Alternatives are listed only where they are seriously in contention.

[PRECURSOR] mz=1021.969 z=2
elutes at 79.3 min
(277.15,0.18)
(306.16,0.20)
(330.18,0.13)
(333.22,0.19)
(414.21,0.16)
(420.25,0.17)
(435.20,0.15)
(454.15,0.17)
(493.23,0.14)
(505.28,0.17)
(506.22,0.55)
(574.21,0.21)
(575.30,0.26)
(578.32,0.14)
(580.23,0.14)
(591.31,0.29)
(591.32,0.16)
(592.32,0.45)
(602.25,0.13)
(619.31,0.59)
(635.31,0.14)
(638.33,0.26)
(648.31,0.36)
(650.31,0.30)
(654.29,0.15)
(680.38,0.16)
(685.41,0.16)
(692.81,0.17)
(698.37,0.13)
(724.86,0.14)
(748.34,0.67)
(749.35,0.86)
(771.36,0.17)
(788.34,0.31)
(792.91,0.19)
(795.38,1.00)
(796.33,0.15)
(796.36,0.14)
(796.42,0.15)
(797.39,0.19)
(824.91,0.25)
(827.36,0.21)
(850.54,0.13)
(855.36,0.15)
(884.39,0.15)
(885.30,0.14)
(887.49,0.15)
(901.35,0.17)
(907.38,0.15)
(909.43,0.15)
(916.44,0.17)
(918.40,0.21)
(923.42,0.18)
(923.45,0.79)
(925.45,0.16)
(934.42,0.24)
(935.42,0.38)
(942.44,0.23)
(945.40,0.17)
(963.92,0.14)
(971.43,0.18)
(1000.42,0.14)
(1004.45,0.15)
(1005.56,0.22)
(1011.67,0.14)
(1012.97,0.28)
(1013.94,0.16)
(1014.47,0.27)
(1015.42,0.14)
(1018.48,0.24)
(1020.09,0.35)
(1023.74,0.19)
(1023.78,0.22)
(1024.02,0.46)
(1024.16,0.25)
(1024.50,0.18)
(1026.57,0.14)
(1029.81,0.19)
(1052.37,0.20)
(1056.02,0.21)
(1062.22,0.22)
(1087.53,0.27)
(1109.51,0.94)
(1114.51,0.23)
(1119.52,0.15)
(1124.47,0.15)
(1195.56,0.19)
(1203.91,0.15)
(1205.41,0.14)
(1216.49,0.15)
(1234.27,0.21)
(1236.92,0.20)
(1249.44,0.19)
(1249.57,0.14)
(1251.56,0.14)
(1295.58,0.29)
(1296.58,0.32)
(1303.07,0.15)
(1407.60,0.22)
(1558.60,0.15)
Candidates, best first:
* YIDNIEGEWGAFNDIMR (confident)
Monoisotopic mass: 2041.9204 Da; Bond coverage: 9 of 16; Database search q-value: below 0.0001; Protein: Cytoplasmic dynein 1 heavy chain 1 (DYNC1H1, Q14204); Protein positions: 1210-1226; Termini: one end was not made by the enzyme
Assigned peaks:
795.38 → y6+
1109.51 → y9+
923.45 → y8+
748.34 → b6+
619.31 → b5+
506.22 → b4+
648.31 → y5+
1296.58 → y11+ M+1
788.34 → b7-NH3+
1295.58 → y11+
1012.97 → prec-H2O++
934.42 → b8+
1407.60 → y12-NH3+
306.16 → y2+
277.15 → b2+

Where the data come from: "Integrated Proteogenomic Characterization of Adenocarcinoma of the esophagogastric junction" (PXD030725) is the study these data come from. Taxonomy: Homo sapiens. Experimental condition: material: esophagogastric junction tissue. Enzyme: trypsin. For these measurements the instrument was autoflex.